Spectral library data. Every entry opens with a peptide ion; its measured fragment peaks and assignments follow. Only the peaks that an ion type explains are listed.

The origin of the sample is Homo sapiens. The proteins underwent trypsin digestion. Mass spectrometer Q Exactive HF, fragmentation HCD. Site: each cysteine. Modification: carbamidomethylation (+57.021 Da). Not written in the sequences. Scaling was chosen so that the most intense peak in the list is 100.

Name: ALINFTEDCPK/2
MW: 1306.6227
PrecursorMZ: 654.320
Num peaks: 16
120.081 41 Imm-F
129.102 100 y1-H2O
130.086 28 y1-NH3
147.113 45 y1
157.133 68 a2
185.128 56 b2
244.166 22 y2
298.212 6 b3
404.196 19 y3
519.223 16 y4
648.266 12 y5
749.313 39 y6
896.380 35 y7
993.398 13 y8-NH3
1010.424 59 y8
1123.511 17 y9
Conf.: confident, 99%

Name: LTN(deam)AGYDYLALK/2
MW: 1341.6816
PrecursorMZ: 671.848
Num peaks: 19
129.102 67 y1-H2O
130.086 36 y1-NH3
136.076 100 Imm-Y
147.113 54 y1
187.144 56 a2
197.128 25 b2-H2O
215.138 44 b2
244.093 11 internal N(deam)AG
260.197 24 y2
312.155 20 b3-H2O
330.166 15 b3
331.234 14 y3
607.382 17 y5
722.409 9 y6
885.468 12 y7
942.495 33 y8
1013.529 18 y9
1128.552 27 y10
1229.613 12 y11
Conf.: confident, 99%